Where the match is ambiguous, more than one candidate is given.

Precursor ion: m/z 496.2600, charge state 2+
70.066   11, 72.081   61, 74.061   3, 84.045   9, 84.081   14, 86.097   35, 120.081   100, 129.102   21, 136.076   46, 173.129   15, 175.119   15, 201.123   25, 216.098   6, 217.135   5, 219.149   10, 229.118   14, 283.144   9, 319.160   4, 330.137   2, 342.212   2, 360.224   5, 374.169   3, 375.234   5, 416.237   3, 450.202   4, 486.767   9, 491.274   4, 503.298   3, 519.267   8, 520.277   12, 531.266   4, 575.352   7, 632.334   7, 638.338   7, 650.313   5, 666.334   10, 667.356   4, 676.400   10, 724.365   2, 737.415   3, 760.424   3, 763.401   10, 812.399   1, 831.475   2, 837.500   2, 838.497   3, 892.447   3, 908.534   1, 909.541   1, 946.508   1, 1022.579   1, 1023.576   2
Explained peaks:
ion	m/z
y3+	319.160
y4+	450.202
y6+	650.313
y7+	763.401
y8+	892.447
b2+	229.118
y1-H2O+	129.102
a2+	201.123
Imm-V	72.081
Imm-E-H2O	84.045
Imm-K-NH3	84.081
Imm-L/I	86.097
Best candidate: VELSLMGDK (confidence 99%)
Modifications: none
Calculated monoisotopic mass: 990.5056 Da
Precursor error: -0.1 ppm
Matched intensity: 37%
From protein: A-kinase anchor protein 1, mitochondrial (Akap1, O08715)
Protein's organism: Mus musculus
Measured neutral mass: 990.505 Da

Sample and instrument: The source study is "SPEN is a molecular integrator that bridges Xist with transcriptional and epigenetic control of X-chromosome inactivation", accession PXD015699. Source organism: Mus musculus. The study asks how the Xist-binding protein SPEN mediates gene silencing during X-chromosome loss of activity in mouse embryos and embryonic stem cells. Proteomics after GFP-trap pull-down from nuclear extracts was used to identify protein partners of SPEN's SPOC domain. Sample details: material: nuclear extract; extract: GFP-trap immunoprecipitate. The protease here was trypsin. These are HCD spectra acquired on Q Exactive HF-X.